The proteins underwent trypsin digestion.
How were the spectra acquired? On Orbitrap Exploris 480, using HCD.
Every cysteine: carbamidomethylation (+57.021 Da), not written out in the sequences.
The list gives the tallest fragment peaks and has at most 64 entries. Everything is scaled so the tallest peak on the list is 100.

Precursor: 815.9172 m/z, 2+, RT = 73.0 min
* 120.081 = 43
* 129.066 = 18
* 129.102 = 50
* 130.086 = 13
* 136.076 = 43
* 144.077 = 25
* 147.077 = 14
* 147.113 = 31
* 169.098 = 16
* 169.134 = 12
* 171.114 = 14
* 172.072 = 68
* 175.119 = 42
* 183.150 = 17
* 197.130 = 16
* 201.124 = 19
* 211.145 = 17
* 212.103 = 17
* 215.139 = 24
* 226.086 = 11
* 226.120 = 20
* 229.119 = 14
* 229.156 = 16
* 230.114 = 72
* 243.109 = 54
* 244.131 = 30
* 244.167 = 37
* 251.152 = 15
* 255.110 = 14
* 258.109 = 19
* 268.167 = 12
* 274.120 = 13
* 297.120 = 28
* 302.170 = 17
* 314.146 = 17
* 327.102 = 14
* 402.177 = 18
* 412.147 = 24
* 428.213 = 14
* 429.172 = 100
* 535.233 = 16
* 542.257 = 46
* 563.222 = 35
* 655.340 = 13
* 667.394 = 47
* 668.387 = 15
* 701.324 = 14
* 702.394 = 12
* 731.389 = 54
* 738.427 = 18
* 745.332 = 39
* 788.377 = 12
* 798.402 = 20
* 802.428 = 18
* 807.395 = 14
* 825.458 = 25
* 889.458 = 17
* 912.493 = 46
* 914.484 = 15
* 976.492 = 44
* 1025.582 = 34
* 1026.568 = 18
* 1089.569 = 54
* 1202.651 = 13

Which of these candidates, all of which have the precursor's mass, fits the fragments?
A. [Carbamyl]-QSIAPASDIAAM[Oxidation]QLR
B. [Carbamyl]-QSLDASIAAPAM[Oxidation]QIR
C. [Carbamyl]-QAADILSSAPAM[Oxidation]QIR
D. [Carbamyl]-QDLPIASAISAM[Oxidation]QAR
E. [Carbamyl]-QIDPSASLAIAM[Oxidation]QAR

Candidate C.

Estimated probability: 90%
Ions assigned: 144.077 is a1, 172.072 is b1, 175.119 is y1, 226.086 is b2-NH3, 243.109 is b2, 258.109 is int AAD, 297.120 is b3-NH3, 314.146 is b3, 412.147 is b4-NH3, 429.172 is b4, 542.257 is b5, 655.340 is b6, 731.389 is y6, 738.427 is y7-CH4SO, 802.428 is y7, 807.395 is precursor-NH3²⁺, 825.458 is y8-CH4SO, 889.458 is y8, 912.493 is y9-CH4SO, 976.492 is y9, 1089.569 is y10, 1202.651 is y11